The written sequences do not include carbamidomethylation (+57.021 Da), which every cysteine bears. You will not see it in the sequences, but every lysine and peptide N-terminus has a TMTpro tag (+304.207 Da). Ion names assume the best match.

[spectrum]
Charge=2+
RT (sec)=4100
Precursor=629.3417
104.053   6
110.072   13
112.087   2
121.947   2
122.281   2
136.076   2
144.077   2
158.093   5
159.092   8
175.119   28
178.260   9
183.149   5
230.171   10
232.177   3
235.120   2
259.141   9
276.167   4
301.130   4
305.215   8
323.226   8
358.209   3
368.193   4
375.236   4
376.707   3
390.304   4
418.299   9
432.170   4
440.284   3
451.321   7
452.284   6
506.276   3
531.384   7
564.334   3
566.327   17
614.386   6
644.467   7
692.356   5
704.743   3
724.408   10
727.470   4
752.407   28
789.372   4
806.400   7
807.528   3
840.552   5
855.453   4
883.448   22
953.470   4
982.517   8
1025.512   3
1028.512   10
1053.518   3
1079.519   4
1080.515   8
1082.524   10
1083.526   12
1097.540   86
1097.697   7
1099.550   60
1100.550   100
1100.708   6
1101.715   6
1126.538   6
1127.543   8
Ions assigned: y1 175.12, y2 276.17, y3 375.24, y4 506.28, y5 692.36, y6 806.40, b1 452.28, b2 566.33, b3 752.41, b4 883.45, b5 982.52, y1-NH3 158.09, y2-NH3 259.14, y3-NH3 358.21, y6-NH3 789.37, a3 724.41, a4 855.45, int NWM 432.17, immonium M 104.05, immonium R-NH3 112.09, immonium W 159.09, intact tag 305.22
Call: FNWMVTR
Match probability: 99%
PTMs: only the fixed ones; Elemental formula: C52[13C]7H89N13[15N]2O13S; Monoisotopic mass: 1256.6661 Da; Precursor mass error: +2.2 ppm; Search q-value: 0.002; Specificity: one end was not made by the enzyme

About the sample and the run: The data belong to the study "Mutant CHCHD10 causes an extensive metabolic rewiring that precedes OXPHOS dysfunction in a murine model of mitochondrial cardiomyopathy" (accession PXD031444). Species sampled: Mus musculus. The sample: material: heart. Digestion was done with trypsin. MS instrument: Orbitrap Fusion Lumos | fragmentation: HCD.